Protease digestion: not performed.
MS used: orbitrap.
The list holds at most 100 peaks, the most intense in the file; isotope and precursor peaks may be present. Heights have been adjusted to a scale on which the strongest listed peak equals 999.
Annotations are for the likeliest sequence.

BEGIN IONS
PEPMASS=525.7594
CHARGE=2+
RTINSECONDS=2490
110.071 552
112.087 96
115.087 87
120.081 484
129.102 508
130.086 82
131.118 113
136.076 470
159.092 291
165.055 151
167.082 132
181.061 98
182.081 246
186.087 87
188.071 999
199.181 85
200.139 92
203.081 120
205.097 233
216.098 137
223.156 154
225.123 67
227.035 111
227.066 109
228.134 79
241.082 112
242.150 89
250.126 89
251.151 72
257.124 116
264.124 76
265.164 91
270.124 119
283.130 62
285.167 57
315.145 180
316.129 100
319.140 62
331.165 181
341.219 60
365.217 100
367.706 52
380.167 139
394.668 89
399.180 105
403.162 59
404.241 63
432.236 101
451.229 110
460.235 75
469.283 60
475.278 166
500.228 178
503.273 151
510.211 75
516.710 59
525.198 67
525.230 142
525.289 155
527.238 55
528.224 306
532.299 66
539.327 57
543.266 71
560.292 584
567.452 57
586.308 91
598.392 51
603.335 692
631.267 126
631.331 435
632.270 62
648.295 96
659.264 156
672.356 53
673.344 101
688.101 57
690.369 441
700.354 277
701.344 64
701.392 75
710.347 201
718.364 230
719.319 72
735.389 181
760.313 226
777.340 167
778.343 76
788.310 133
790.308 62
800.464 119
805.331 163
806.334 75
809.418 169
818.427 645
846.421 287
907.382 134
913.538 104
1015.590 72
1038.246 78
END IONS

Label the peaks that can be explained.
y1 +W 205.097, b2 +RQ 285.167, b3 +F 432.236, b4 +A 503.273, b5 +G 560.292, b6 +A 631.331, b7 +S 718.364, b8 +Q 846.421, y2-H2O 315.145, y2-NH3 316.129, y3-NH3 403.162, b5-NH3 543.266, b7-H2O 700.354, a3 404.241, a4 475.278, a5 532.299, a6 603.335, a7 690.369, a8 818.427, GAS internal 216.098, immonium R-NH3 112.087, immonium F 120.081, immonium W 159.092

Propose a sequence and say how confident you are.
RQFAGASQW
Probability correct: 0.99